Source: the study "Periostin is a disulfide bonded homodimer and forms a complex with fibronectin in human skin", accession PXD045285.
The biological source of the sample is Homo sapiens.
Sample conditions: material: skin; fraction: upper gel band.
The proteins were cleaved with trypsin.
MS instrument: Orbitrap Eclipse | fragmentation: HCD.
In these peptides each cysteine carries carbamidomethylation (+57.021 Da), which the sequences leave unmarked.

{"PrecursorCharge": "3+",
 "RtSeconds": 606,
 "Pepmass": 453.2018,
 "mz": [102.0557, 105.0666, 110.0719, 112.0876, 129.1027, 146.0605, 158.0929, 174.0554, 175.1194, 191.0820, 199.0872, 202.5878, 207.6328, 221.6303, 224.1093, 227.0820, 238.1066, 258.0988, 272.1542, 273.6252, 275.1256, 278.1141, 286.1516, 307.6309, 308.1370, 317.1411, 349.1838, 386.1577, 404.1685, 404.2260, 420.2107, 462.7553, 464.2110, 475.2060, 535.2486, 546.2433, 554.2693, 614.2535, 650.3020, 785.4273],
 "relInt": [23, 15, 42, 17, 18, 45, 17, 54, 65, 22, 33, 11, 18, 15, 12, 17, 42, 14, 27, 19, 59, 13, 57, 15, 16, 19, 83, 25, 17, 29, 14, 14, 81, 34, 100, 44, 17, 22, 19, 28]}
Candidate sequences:
1. HHEAASW(kyn)ADSSR (confidence 90%)
Precursor error: +2.1 ppm | Explained intensity: 59% | Source protein: Filaggrin (FLG, P20930) | Location: 1237-1248 | Protein's organism: Homo sapiens | Measured neutral mass: 1356.584 Da | Order not shown by the fragments: none
Ion assignments: Imm-E at 102.0557, Imm-H at 110.0719, Imm-R-NH3 at 112.0876, y1-NH3 at 158.0929, y1 at 175.1194, b3^2 at 202.5878, b4^2 at 238.1066, b5^2 at 273.6252, b2 at 275.1256, internal SW(kyn) at 278.1141, b6-H2O^2 at 308.1370, b6^2 at 317.1411, y3 at 349.1838, b3-H2O at 386.1577, b3 at 404.1685, y4 at 464.2110, b4 at 475.2060, y5 at 535.2486, b5 at 546.2433